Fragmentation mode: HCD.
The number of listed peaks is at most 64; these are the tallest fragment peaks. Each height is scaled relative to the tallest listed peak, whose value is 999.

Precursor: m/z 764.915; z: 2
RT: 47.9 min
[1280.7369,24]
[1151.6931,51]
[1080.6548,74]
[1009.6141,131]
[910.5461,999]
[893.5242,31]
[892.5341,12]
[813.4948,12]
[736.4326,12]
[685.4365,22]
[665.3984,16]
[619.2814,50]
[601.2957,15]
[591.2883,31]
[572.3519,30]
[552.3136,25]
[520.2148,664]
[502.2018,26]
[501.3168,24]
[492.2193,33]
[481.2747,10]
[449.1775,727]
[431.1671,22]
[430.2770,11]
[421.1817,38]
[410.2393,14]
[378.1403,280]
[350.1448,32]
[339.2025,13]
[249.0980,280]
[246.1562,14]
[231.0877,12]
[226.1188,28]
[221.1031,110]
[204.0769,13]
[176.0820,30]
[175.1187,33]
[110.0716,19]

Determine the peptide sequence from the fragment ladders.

The 2+ precursor at m/z 764.915 corresponds to a neutral mass of 1527.815 Da.

y series from the C-terminal end, starting value H2O + H+ (19.018):
y1 175.1187: +156.1009 = R
y2 246.1562: +71.0375 = A
y4 430.2770: +184.1208 = a gap that fits A + L/I (order open)
y5 501.3168: +71.0398 = A
y6 572.3519: +71.0351 = A
y7 685.4365: +113.0846 = L/I
y8 813.4948: +128.0583 = Q
y9 910.5461: +97.0513 = P
y10 1009.6141: +99.0680 = V
y11 1080.6548: +71.0407 = A
y12 1151.6931: +71.0383 = A
y13 1280.7369: +129.0438 = E
Difference between MH+ and the last y ion: 248.09 = a gap that fits M(+15.99) + T (order open)

b ions: N-terminus first, starting mass one proton (1.007):
b2 249.0980: +248.0907 = a gap that fits M(+15.99) + T (order open)
b3 378.1403: +129.0423 = E
b4 449.1775: +71.0372 = A
b5 520.2148: +71.0373 = A
b6 619.2814: +99.0666 = V

That gives <248.0907>EAAVPQLAA<184.1208>AR; these steps do not settle the rest. Each L may be isoleucine.

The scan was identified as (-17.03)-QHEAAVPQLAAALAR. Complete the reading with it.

248.0907 Da is (-17.03)-QH, whose residues add up to 248.091.
184.1208 Da is AL, whose residues add up to 184.121.
Total: 1527.816 Da calculated, 1527.815 Da from the precursor.

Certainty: 99%
Fragment matches: y1 = 175.1187, y2 = 246.1562, y4 = 430.2770, y5 = 501.3168, y6 = 572.3519, y7 = 685.4365, y8 = 813.4948, y9 = 910.5461, y10 = 1009.6141, y11 = 1080.6548, y12 = 1151.6931, y13 = 1280.7369, b2 = 249.0980, b3 = 378.1403, b4 = 449.1775, b5 = 520.2148, b6 = 619.2814, y9-NH3 = 893.5242, b2-H2O = 231.0877, b4-H2O = 431.1671, b5-H2O = 502.2018, a2 = 221.1031, a3 = 350.1448, a4 = 421.1817, a5 = 492.2193, a6 = 591.2883, internal PQ = 226.1188, internal PQL = 339.2025, internal PQLA = 410.2393, internal PQLAA = 481.2747, internal PQLAAA = 552.3136, imm. H = 110.0716